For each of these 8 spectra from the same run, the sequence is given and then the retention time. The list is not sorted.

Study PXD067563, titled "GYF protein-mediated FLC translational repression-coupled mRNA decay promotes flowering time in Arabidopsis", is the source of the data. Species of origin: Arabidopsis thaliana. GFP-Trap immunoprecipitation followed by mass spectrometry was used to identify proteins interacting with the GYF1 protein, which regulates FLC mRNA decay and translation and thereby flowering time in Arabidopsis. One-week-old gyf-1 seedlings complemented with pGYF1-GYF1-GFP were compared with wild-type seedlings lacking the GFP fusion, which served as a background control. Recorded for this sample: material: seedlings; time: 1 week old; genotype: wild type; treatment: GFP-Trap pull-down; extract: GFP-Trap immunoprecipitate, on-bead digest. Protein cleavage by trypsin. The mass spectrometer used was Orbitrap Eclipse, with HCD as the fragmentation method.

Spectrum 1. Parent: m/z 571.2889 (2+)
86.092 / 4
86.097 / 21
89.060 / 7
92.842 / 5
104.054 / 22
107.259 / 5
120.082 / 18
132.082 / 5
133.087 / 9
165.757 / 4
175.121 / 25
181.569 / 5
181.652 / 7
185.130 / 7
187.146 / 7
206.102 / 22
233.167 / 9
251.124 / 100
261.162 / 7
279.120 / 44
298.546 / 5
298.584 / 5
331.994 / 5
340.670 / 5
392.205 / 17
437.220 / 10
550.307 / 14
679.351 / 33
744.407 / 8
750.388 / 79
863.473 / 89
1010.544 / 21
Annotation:
  175.121 y(1)+ +R
  437.220 y(3)+ +FD
  550.307 y(4)+ +I
  679.351 y(5)+ +E
  750.388 y(6)+ +A
  863.473 y(7)+ +L
  1010.544 y(8)+ +F
  279.120 b(2)+ +MF
  392.205 b(3)+ +L
  251.124 a(2)+
  185.130 int LA
  233.167 int FL-CO
  261.162 int FL
  86.097 L/I immonium
  104.054 M immonium
  120.082 F immonium
Peptide matches:
- MFLAEIFDR: very strong, 99%
RT (min): 74.1

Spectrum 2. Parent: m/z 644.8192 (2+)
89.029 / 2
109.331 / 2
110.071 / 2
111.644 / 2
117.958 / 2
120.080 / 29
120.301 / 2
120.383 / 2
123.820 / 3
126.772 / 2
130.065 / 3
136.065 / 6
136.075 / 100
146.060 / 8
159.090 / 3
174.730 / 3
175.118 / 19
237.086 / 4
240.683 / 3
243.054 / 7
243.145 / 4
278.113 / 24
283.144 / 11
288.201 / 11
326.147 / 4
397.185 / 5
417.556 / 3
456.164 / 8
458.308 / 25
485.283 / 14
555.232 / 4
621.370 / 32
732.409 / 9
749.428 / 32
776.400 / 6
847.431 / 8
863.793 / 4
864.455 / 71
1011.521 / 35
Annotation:
  175.118 y(1)+ +R
  288.201 y(2)+ +I
  458.308 y(4)+ +GI
  621.370 y(5)+ +Y
  749.428 y(6)+ +Q
  864.455 y(7)+ +D
  1011.521 y(8)+ +F
  278.113 b(3)+ +GGY
  732.409 y(6)-NH3+
  847.431 y(7)-NH3+
  120.080 F immonium
  136.075 Y immonium
Peptide matches:
- GGYFDQYGIIR: very strong, 99%
RT (min): 54.3

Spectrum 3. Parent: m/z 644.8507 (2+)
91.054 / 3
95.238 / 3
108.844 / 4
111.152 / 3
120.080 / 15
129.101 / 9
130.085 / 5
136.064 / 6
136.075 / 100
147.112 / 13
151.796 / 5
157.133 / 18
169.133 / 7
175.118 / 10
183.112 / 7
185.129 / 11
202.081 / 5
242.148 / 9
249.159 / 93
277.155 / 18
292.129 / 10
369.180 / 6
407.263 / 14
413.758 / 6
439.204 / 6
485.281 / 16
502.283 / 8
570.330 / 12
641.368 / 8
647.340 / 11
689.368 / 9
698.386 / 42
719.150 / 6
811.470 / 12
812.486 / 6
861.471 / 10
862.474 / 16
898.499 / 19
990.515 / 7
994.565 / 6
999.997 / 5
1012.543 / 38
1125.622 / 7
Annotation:
  147.112 y(1)+ +K
  407.263 y(3)+ +FI
  570.330 y(4)+ +Y
  641.368 y(5)+ +A
  698.386 y(6)+ +G
  811.470 y(7)+ +L
  898.499 y(8)+ +S
  1012.543 y(9)+ +N
  1125.622 y(10)+ +L
  277.155 b(2)+ +YL
  129.101 y(1)-H2O+
  130.085 y(1)-NH3+
  249.159 a(2)+
  202.081 int NS
  242.148 int LGA
  292.129 int GAY
  120.080 F immonium
  136.075 Y immonium
Peptide matches:
- YLNSLGAYFIK: very strong, 99%
RT (min): 63.9

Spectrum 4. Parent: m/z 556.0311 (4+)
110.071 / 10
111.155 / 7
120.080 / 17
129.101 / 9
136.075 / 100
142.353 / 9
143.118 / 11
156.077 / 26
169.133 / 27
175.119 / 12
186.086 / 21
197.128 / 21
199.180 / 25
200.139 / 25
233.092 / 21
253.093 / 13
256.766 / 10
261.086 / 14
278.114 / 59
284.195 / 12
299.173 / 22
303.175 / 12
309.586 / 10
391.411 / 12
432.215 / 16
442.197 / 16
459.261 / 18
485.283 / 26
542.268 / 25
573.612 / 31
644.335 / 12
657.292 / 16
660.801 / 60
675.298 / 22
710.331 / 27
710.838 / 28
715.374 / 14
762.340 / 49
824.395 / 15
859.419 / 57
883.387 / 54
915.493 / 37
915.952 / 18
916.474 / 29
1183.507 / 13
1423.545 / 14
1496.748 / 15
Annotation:
  175.119 y(1)+ +R
  542.268 y(4)+ +GYF
  657.292 y(5)+ +D
  883.387 y(7)+ +PE
  442.197 y(7)++
  1183.507 y(10)+ +DGK
  660.801 y(11)++ +H
  710.331 y(12)++ +V
  859.419 y(15)++ +ANI
  915.952 y(16)++ +I
  278.114 b(2)+ +YN
  261.086 b(2)-NH3+
  186.086 int AN
  253.093 int HD
  110.071 H immonium
  120.080 F immonium
  136.075 Y immonium
  710.838 y(12)++ isotope
Peptide matches:
- YNLIANIVHDGKPEDGYFR: very strong, 99%
RT (min): 59.8

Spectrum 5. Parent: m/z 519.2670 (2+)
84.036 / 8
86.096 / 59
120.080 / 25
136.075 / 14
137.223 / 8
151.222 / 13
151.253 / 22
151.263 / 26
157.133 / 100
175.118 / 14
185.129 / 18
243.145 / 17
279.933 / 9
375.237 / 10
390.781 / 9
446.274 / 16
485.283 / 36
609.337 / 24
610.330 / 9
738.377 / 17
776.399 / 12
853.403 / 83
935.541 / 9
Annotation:
  175.118 y(1)+ +R
  375.237 y(3)+ +SL
  446.274 y(4)+ +A
  609.337 y(5)+ +Y
  738.377 y(6)+ +E
  853.403 y(7)+ +D
  185.129 b(2)+ +AI
  157.133 a(2)+
  86.096 L/I immonium
  136.075 Y immonium
Peptide matches:
- AIDEYASLR: very strong, 99%
RT (min): 34.3

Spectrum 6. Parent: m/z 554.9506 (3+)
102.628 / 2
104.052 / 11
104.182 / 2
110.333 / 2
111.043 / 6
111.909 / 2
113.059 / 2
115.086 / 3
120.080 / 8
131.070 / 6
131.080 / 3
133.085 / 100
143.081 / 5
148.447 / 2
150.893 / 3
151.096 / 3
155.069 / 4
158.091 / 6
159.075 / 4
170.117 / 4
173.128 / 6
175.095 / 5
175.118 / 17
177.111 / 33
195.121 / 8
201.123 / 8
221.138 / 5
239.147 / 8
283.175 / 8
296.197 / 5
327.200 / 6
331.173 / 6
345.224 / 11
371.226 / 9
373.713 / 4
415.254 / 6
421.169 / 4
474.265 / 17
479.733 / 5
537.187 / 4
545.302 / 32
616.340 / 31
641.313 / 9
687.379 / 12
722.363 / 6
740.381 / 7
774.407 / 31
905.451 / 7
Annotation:
  175.118 y(1)+ +R
  345.224 y(3)+ +AV
  474.265 y(4)+ +E
  545.302 y(5)+ +A
  616.340 y(6)+ +A
  687.379 y(7)+ +A
  774.407 y(8)+ +S
  905.451 y(9)+ +M
  201.123 b(2)+ +VT
  158.091 y(1)-NH3+
  296.197 b(3)-H2O+
  641.313 b(6)-H2O+
  740.381 b(7)-H2O+
  173.128 a(2)+
  115.086 int AA-CO
  131.080 int SA-CO
  143.081 int AA
  159.075 int SA
  104.052 M immonium
Peptide matches:
- VTIEESVMSAAAEAVR: very strong, 99%
RT (min): 71.2

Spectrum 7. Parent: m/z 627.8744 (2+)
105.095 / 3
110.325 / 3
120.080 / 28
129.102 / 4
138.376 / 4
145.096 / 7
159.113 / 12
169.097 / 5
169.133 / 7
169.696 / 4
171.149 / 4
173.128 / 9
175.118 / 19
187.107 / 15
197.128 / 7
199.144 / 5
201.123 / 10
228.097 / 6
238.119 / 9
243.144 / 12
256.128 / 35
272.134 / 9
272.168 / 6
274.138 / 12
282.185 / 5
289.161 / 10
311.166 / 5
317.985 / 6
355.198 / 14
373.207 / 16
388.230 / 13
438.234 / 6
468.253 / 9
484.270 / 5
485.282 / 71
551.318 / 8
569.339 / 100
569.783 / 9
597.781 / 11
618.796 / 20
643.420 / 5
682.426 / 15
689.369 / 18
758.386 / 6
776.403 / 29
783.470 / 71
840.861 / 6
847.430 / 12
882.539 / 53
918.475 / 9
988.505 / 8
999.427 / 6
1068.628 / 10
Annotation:
  175.118 y(1)+ +R
  272.168 y(2)+ +P
  569.339 y(5)+ +PSL
  682.426 y(6)+ +L
  882.539 y(8)+ +VT
  1068.628 y(10)+ +SV
  187.107 b(2)+ +VS
  274.138 b(3)+ +S
  373.207 b(4)+ +V
  783.470 b(8)+
  169.097 b(2)-H2O+
  256.128 b(3)-H2O+
  355.198 b(4)-H2O+
  159.113 a(2)+
  171.149 int VV-CO
  173.128 int VT-CO
  199.144 int VV
  201.123 int VT
Peptide matches:
- VSSVVTLPSLPR: very strong, 99%
RT (min): 56.3

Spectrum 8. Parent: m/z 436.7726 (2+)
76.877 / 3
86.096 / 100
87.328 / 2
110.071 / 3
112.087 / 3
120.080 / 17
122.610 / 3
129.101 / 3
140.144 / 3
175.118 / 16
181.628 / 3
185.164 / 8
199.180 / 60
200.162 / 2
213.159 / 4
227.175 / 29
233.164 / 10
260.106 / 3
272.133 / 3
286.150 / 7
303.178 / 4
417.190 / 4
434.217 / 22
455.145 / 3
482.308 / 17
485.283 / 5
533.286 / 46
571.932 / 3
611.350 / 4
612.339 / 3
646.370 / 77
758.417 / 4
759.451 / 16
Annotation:
  175.118 y(1)+ +R
  303.178 y(2)+ +Q
  434.217 y(3)+ +M
  533.286 y(4)+ +V
  646.370 y(5)+ +I
  759.451 y(6)+ +L
  227.175 b(2)+ +LL
  286.150 y(2)-NH3+
  417.190 y(3)-NH3+
  199.180 a(2)+
  185.164 int IV-CO
  213.159 int IV
  260.106 int MQ
  86.096 L/I immonium
  112.087 R-NH3 immonium
Peptide matches:
- LLIVMQR: very strong, 99%
RT (min): 42.7